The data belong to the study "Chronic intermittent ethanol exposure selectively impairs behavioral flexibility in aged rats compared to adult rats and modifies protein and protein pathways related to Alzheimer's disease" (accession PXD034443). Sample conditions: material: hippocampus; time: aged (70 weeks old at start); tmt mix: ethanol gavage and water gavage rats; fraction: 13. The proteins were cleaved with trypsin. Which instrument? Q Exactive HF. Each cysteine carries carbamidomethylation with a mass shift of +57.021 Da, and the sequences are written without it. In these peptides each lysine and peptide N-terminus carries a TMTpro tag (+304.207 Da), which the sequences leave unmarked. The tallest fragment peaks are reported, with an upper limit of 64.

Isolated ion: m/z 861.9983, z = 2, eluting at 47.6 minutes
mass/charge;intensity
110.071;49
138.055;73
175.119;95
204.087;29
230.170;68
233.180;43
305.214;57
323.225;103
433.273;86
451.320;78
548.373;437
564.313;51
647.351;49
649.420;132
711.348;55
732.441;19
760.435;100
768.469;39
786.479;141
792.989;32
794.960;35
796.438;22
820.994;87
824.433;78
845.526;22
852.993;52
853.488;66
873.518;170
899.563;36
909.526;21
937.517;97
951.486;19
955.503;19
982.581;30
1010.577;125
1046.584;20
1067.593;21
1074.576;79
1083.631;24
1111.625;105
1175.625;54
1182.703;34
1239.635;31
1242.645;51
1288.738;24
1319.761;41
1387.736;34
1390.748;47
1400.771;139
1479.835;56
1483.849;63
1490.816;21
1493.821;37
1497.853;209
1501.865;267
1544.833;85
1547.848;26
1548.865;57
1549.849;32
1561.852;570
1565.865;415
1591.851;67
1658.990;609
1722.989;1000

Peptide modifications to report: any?
Yes, record oxidation on M3.

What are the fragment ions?
110.071: imm. H | 305.214: whole tag | 433.273: b(1) | 451.320: y(1) | 548.373: y(2) | 564.313: b(2) | 647.351: b(3)-CH4SO | 649.420: y(3) | 711.348: b(3) | 760.435: b(4)-CH4SO | 768.469: y(4)-H2O | 786.479: y(4) | 796.438: a(4) | 824.433: b(4) | 852.993: prec-H2O++ | 853.488: prec-NH3++ | 873.518: b(5)-CH4SO | 899.563: y(5) | 909.526: a(5) | 937.517: b(5) | 1010.577: b(6)-CH4SO | 1046.584: a(6) | 1074.576: b(6) | 1111.625: b(7)-CH4SO | 1175.625: b(7) | 1722.989: prec

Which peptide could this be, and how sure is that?
QMM(ox)LIHTPK (confidence 98%)

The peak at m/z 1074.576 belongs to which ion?
m/z 1074.576 is due to b(6), that is, the first 6 residues (QMMLIH), charge 1+.

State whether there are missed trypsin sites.
The peptide contains none.

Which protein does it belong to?
ATP synthase F(0) complex subunit a (Mt-atp6, P05504), residues 56 to 64 (shared; other genes: 3).